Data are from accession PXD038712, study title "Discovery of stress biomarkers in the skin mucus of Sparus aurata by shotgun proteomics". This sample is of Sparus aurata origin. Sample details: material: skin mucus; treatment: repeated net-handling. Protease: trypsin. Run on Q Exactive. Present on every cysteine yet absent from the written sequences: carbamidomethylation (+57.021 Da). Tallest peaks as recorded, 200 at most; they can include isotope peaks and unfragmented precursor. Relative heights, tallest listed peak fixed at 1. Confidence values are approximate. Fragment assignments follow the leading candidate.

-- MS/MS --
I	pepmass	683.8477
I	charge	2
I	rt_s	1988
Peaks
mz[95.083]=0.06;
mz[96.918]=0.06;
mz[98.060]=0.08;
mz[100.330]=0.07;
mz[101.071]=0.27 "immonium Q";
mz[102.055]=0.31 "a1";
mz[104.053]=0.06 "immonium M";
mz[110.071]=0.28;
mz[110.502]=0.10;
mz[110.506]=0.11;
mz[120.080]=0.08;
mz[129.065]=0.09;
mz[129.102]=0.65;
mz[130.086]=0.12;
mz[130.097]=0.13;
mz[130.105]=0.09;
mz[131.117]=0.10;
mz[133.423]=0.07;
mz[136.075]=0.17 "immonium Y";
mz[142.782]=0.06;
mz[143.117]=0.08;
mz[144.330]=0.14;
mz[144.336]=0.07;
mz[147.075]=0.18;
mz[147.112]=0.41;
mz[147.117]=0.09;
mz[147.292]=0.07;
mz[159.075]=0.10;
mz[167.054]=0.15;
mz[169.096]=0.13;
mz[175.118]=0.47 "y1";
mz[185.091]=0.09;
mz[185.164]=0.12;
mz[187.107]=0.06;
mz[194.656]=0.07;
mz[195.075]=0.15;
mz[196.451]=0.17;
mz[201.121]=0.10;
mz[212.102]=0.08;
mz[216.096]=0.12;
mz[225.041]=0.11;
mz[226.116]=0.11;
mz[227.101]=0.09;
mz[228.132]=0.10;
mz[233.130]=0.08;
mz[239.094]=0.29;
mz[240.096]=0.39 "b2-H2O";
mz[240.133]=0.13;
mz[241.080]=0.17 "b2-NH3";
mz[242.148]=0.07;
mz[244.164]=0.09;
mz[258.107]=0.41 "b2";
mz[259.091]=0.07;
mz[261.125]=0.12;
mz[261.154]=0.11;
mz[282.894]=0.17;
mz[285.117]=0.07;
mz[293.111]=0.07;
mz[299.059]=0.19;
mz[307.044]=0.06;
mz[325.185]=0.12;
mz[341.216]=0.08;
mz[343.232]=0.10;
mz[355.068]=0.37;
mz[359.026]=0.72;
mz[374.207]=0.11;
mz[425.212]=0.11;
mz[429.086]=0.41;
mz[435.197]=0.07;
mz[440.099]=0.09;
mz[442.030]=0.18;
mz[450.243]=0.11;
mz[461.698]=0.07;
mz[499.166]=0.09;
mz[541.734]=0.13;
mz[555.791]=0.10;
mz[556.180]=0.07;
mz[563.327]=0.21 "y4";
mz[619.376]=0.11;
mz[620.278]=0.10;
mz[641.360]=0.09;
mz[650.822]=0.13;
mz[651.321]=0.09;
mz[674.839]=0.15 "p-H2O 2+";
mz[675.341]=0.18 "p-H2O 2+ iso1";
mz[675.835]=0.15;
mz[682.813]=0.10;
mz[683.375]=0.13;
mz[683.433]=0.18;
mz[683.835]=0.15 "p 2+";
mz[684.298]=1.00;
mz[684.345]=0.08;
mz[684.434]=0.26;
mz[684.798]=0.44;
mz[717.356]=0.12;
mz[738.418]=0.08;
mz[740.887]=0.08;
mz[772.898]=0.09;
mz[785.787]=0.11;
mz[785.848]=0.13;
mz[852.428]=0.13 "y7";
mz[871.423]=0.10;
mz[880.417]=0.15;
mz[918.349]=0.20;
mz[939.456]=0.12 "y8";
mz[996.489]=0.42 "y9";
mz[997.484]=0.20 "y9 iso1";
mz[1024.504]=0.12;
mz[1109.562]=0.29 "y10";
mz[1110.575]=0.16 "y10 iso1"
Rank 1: EQIGSSAMPYKR, 0.90
Molecular formula: C58H95N17O19S | Share of listed intensity explained: 24% | Cleavages seen: 6 of 11 | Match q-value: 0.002 | From protein: Adenylosuccinate lyase (ADSL, A0A671WJR6) | Protein positions: 305-316 | Protein's organism: Sparus aurata | Order taken from the database: E1-Q2, S6-M8, P9-K11